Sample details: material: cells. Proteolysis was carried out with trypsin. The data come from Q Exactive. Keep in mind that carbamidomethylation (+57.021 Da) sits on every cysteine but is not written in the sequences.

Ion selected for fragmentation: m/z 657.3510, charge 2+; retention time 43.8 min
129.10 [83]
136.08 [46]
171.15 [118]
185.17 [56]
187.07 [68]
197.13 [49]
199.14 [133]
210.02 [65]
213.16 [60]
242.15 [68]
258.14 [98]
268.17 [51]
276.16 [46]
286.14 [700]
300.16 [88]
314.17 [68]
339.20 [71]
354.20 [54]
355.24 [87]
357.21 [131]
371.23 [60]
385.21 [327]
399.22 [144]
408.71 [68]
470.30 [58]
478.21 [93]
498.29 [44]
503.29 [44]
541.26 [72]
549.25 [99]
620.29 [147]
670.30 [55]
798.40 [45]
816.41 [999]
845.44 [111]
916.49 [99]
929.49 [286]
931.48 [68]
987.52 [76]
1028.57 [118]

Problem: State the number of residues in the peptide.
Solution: 13 residues.

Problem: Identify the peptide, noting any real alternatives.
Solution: ADVVLPVAASDEK (high, 99%)

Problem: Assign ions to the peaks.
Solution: y1-H2O = 129.10; internal VV-CO = 171.15; internal VL-CO = 185.17; b2 = 187.07; internal PV = 197.13; internal VV = 199.14; internal VL = 213.16; internal VAA = 242.15; a3 = 258.14; internal PVA = 268.17; y2 = 276.16; b3 = 286.14; internal DVV = 314.17; internal PVAA = 339.20; a4 = 357.21; b4 = 385.21; y8++ = 408.71; a5 = 470.30; y4 = 478.21; b5 = 498.29; internal PVAASD = 541.26; y5 = 549.25; y6 = 620.29; y8-H2O = 798.40; y8 = 816.41; y9 = 929.49; y10 = 1028.57